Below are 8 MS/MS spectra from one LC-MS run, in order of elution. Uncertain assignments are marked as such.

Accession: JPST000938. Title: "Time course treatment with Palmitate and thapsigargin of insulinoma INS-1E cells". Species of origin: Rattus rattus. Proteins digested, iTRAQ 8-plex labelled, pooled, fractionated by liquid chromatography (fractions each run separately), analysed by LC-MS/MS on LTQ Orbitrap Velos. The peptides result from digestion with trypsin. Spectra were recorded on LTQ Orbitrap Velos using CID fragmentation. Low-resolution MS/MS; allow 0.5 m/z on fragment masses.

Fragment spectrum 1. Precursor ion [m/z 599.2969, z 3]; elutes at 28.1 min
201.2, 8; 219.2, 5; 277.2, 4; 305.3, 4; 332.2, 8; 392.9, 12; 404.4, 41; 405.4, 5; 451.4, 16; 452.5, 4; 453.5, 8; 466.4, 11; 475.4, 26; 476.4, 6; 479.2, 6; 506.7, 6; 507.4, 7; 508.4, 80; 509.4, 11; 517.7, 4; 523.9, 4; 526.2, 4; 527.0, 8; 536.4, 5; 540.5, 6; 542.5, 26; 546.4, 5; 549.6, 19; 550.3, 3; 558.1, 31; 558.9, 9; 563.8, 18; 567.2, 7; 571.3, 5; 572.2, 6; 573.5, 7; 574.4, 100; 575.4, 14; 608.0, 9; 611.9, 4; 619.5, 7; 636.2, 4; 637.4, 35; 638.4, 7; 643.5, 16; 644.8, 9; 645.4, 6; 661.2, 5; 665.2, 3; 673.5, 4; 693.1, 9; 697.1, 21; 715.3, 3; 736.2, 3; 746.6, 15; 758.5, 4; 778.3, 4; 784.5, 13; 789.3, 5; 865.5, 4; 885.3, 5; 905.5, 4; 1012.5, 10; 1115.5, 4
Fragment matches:
m/z 451.4: y1
m/z 508.4: y2
m/z 637.4: y3
m/z 784.5: y4
m/z 392.9: y4++
m/z 611.9: y7++
m/z 697.1: y9++
m/z 404.4: b1
m/z 475.4: b2
m/z 574.4: b3
m/z 1012.5: b6
m/z 673.5: b9++
m/z 619.5: y3-H2O
m/z 571.3: b7-H2O++
m/z 546.4: a3
m/z 405.4: b1 isotope
m/z 452.5: y1 isotope
m/z 476.4: b2 isotope
m/z 509.4: y2 isotope
m/z 575.4: b3 isotope
m/z 638.4: y3 isotope
Best match: [iTRAQ8plex]-VAVC[Carbamidomethyl]DM[Dioxidation]M[Oxidation]EGK[iTRAQ8plex]
Estimated probability: 90%
Not ruled out: none close

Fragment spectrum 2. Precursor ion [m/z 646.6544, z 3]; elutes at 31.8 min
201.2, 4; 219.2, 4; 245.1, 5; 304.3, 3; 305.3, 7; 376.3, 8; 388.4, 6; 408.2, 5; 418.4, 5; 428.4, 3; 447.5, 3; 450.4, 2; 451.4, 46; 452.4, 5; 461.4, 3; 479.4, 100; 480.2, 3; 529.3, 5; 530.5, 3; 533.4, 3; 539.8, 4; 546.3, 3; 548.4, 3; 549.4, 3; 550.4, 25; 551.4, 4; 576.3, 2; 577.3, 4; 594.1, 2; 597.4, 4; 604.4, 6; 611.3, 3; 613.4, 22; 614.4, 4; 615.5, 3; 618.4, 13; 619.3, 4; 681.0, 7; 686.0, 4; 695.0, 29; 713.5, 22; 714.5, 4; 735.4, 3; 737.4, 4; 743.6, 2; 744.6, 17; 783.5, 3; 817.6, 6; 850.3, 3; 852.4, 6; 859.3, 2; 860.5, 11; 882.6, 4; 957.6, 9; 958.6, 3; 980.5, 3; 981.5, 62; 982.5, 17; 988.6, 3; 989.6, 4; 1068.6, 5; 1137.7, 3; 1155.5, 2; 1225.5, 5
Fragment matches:
m/z 451.4: y1
m/z 550.4: y2
m/z 713.5: y3
m/z 860.5: y4
m/z 957.6: y5
m/z 479.4: y5++
m/z 376.3: b1
m/z 577.3: b3
m/z 737.4: b4
m/z 852.4: b5
m/z 981.5: b6
m/z 539.8: b7++
m/z 1225.5: b8
m/z 613.4: b8++
m/z 695.0: b9++
m/z 744.6: b10++
m/z 533.4: y2-NH3
m/z 1068.6: y6-H2O
m/z 549.4: a3
m/z 452.4: y1 isotope
m/z 551.4: y2 isotope
m/z 714.5: y3 isotope
m/z 958.6: y5 isotope
m/z 982.5: b6 isotope
Best match: [iTRAQ8plex]-ASNC[Carbamidomethyl]DEPM[Oxidation]YVK[iTRAQ8plex]
Estimated probability: 98%
Not ruled out: none close

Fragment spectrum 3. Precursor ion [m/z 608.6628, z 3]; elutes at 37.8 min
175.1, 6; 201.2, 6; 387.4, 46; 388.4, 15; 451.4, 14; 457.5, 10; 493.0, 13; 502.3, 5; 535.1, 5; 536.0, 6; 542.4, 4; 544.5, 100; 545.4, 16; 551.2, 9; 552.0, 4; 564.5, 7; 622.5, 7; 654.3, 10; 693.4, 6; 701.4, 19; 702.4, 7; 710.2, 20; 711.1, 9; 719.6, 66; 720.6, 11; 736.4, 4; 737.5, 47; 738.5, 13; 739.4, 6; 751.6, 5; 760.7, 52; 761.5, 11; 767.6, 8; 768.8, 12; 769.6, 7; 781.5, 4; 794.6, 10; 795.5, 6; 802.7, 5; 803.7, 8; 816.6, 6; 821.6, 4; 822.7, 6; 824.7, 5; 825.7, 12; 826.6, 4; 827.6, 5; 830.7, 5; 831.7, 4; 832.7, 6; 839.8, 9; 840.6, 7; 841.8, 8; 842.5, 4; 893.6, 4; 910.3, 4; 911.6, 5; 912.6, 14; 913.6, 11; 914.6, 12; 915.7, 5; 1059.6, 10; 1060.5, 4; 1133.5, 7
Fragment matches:
m/z 175.1: y1
m/z 387.4: y3
m/z 502.3: y4
m/z 544.5: y10++
m/z 710.2: y13++
m/z 622.5: b3
m/z 737.5: b4
m/z 794.6: b5
m/z 893.6: b6
m/z 719.6: b11++
m/z 768.8: b12++
m/z 825.7: b13++
m/z 827.6: y7-NH3
m/z 914.6: y8-NH3
m/z 457.5: y8-H2O++
m/z 388.4: y3 isotope
m/z 738.5: b4 isotope
m/z 795.5: b5 isotope
m/z 915.7: y8-NH3 isotope
Best match: [iTRAQ8plex]-TSEN[Deamidated]GVSSRVDVLR
Estimated probability: 99%
Not ruled out: none close

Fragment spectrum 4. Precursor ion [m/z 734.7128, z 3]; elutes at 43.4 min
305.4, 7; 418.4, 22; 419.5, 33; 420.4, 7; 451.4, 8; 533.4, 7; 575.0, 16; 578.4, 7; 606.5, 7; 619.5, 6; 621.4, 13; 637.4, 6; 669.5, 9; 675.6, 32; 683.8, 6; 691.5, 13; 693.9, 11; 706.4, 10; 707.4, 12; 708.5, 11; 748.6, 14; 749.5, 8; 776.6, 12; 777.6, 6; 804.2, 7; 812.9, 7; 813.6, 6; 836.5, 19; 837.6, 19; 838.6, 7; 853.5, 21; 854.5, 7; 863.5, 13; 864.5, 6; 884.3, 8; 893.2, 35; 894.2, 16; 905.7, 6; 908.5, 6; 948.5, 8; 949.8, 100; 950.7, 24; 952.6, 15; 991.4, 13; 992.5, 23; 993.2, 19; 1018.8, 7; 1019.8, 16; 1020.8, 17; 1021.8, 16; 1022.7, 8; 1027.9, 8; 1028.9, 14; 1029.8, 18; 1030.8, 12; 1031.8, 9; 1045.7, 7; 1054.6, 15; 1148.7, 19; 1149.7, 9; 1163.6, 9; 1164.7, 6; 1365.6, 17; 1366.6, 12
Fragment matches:
m/z 708.5: y3
m/z 837.6: y4
m/z 419.5: y4++
m/z 952.6: y5
m/z 1148.7: y7
m/z 575.0: y7++
m/z 748.6: y9++
m/z 812.9: y10++
m/z 893.2: y11++
m/z 418.4: b1
m/z 578.4: b2
m/z 707.4: b3
m/z 836.5: b4
m/z 1054.6: b5
m/z 1365.6: b8
m/z 691.5: y3-NH3
m/z 838.6: y4 isotope
m/z 1149.7: y7 isotope
m/z 1366.6: b8 isotope
Best match: [iTRAQ8plex]-LC[Carbamidomethyl]EEW[Dioxidation]PVDETK[iTRAQ8plex]R
Estimated probability: 90%
Not ruled out: none close

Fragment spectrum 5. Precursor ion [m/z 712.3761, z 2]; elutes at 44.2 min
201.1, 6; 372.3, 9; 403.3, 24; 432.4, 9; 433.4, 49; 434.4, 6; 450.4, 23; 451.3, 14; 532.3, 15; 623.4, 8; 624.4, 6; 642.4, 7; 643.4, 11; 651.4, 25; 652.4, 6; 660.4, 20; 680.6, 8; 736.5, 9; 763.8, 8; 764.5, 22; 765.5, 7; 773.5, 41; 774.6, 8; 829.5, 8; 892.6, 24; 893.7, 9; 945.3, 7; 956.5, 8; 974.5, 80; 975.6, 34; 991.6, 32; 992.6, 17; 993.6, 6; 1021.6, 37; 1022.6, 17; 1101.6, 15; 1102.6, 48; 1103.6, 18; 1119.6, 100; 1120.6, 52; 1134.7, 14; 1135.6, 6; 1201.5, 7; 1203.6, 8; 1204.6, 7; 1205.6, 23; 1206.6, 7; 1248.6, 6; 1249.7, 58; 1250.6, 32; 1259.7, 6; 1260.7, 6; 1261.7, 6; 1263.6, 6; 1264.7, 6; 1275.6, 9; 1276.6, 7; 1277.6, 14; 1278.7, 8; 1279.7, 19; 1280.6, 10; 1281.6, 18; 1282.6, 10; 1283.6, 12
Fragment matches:
m/z 403.3: y3
m/z 532.3: y4
m/z 660.4: y5
m/z 773.5: y6
m/z 991.6: y7
m/z 433.4: b1
m/z 651.4: b2
m/z 764.5: b3
m/z 892.6: b4
m/z 1021.6: b5
m/z 1134.7: b6
m/z 1249.7: b7
m/z 642.4: y5-H2O
m/z 643.4: y5-NH3
m/z 974.5: y7-NH3
m/z 623.4: a2
m/z 736.5: a3
m/z 434.4: b1 isotope
m/z 652.4: b2 isotope
m/z 765.5: b3 isotope
m/z 774.6: y6 isotope
m/z 893.7: b4 isotope
m/z 975.6: y7-NH3 isotope
m/z 992.6: y7 isotope
m/z 1022.6: b5 isotope
m/z 1135.6: b6 isotope
m/z 1250.6: b7 isotope
Best match: [iTRAQ8plex]-QW[Dioxidation]LQEIDR
Estimated probability: 90%
Not ruled out: none close

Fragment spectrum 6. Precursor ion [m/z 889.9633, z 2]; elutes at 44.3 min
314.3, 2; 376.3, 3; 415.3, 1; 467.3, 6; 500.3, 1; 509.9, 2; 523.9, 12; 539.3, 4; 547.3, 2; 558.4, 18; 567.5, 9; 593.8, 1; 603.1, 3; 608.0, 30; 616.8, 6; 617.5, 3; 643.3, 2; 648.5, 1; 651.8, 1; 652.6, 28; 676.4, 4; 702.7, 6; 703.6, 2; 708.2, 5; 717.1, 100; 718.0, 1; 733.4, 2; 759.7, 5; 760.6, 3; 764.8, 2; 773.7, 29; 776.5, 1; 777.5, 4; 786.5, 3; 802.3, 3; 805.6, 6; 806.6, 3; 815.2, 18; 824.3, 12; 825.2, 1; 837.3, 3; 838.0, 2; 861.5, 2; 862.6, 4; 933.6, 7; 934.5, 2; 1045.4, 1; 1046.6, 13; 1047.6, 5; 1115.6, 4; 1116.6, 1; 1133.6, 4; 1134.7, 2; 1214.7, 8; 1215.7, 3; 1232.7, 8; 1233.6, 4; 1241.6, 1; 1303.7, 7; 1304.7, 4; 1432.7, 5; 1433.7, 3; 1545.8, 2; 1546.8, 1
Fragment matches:
m/z 547.3: y5
m/z 376.3: b1
m/z 539.3: b2
m/z 676.4: b3
m/z 805.6: b4
m/z 933.6: b5
m/z 1046.6: b6
m/z 523.9: b6++
m/z 1133.6: b7
m/z 567.5: b7++
m/z 1232.7: b8
m/z 616.8: b8++
m/z 1303.7: b9
m/z 652.6: b9++
m/z 1432.7: b10
m/z 717.1: b10++
m/z 1545.8: b11
m/z 773.7: b11++
m/z 824.3: b12++
m/z 1115.6: b7-H2O
m/z 558.4: b7-H2O++
m/z 1214.7: b8-H2O
m/z 608.0: b8-H2O++
m/z 815.2: b12-H2O++
m/z 777.5: a4
m/z 806.6: b4 isotope
m/z 934.5: b5 isotope
m/z 1047.6: b6 isotope
m/z 1134.7: b7 isotope
m/z 1233.6: b8 isotope
m/z 1304.7: b9 isotope
m/z 1433.7: b10 isotope
m/z 1546.8: b11 isotope
Best match: [iTRAQ8plex]-AYHEQLSVAEITN
Estimated probability: 99%
Not ruled out: none close

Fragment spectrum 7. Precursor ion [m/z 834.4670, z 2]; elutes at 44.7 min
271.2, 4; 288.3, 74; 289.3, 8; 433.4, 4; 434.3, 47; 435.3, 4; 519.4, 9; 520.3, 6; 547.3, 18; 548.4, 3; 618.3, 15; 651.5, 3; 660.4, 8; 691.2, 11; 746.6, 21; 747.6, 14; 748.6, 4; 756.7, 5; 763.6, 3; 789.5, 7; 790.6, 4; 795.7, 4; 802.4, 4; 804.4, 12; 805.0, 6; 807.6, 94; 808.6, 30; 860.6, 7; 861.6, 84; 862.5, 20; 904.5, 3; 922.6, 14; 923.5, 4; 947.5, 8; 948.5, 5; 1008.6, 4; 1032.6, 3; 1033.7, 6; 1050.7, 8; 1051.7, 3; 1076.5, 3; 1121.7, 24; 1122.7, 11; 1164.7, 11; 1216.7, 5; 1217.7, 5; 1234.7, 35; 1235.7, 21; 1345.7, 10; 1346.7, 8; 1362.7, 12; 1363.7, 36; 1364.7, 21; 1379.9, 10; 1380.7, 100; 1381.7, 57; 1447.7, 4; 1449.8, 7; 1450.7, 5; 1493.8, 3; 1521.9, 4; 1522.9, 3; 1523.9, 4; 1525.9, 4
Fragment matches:
m/z 746.6: y6
m/z 861.6: y7
m/z 1008.6: y8
m/z 1121.7: y9
m/z 1234.7: y10
m/z 618.3: y10++
m/z 434.3: b1
m/z 547.3: b2
m/z 660.4: b3
m/z 807.6: b4
m/z 922.6: b5
m/z 1362.7: b9
m/z 1493.8: b10
m/z 288.3: y2-H2O
m/z 1216.7: y10-H2O
m/z 789.5: b4-H2O
m/z 1033.7: b6-H2O
m/z 1345.7: b9-NH3
m/z 519.4: a2
m/z 435.3: b1 isotope
m/z 548.4: b2 isotope
m/z 790.6: b4-H2O isotope
m/z 808.6: b4 isotope
m/z 862.5: y7 isotope
m/z 923.5: b5 isotope
m/z 1122.7: y9 isotope
m/z 1235.7: y10 isotope
m/z 1346.7: b9-NH3 isotope
Best match: [iTRAQ8plex]-ELLFN[Deamidated]EVVIMR
Estimated probability: 30%
Not ruled out: another sequence or form (70%)

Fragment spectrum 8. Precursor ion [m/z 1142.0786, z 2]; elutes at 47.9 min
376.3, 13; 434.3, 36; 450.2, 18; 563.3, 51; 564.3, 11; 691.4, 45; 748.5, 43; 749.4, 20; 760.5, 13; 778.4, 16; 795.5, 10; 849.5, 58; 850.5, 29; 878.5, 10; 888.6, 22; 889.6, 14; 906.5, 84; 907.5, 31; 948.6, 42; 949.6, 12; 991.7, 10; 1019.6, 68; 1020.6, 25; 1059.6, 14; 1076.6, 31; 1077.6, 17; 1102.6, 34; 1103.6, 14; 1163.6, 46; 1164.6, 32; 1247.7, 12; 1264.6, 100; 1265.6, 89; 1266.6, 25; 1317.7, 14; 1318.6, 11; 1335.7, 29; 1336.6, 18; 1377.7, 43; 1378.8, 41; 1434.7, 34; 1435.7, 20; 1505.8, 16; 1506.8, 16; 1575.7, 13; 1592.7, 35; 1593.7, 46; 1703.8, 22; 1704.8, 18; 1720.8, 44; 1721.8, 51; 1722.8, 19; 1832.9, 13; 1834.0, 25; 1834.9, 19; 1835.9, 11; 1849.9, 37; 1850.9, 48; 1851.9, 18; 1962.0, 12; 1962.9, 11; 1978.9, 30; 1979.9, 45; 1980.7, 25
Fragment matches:
m/z 450.2: y3
m/z 748.5: y6
m/z 849.5: y7
m/z 948.6: y8
m/z 1076.6: y9
m/z 1163.6: y10
m/z 1264.6: y11
m/z 1377.7: y12
m/z 1505.8: y13
m/z 1592.7: y14
m/z 1720.8: y15
m/z 1849.9: y16
m/z 434.3: b1
m/z 778.4: b4
m/z 906.5: b5
m/z 1019.6: b6
m/z 1335.7: b9
m/z 1434.7: b10
m/z 1834.0: b14
m/z 1247.7: y11-NH3
m/z 1832.9: y16-NH3
m/z 760.5: b4-H2O
m/z 1102.6: b7-H2O
m/z 1317.7: b9-H2O
m/z 878.5: a5
m/z 563.3: y4 or b2
m/z 691.4: y5 or b3
m/z 1575.7: b12-NH3 or y14-NH3
m/z 1703.8: b13-NH3 or y15-NH3
m/z 749.4: y6 isotope
m/z 850.5: y7 isotope
m/z 907.5: b5 isotope
m/z 949.6: y8 isotope
m/z 1020.6: b6 isotope
m/z 1077.6: y9 isotope
m/z 1164.6: y10 isotope
m/z 1265.6: y11 isotope
m/z 1336.6: b9 isotope
m/z 1378.8: y12 isotope
m/z 1435.7: b10 isotope
m/z 1506.8: y13 isotope
m/z 1721.8: y15 isotope
m/z 1834.9: b14 isotope
m/z 1850.9: y16 isotope
Best match: [iTRAQ8plex]-EEQSQITSQVTGQIGW[Dioxidation]R
Estimated probability: 85%
Not ruled out: another sequence or form (15%)